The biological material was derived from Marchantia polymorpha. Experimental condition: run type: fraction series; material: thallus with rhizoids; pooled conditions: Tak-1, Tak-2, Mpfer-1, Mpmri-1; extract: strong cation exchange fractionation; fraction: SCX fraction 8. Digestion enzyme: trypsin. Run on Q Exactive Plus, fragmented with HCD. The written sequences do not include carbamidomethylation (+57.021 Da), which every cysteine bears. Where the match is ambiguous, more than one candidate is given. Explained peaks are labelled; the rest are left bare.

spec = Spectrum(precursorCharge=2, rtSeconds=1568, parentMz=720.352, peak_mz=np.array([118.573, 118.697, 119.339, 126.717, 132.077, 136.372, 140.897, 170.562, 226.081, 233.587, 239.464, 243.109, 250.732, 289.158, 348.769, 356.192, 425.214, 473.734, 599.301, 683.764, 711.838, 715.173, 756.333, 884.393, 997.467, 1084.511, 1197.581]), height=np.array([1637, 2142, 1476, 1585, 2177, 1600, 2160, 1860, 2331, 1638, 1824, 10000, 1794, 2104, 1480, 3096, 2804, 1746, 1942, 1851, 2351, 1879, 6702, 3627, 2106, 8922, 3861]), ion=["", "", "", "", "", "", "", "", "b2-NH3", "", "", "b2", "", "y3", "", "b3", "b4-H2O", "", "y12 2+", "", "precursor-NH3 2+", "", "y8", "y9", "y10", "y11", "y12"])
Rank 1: NQLSLQGSHGEGGR
P(correct): 90%
Other possibilities: none
Mods: none
Chemical formula: C57H94N22O22
Theoretical neutral mass: 1438.6913 Da
Observed mass: 1438.689 Da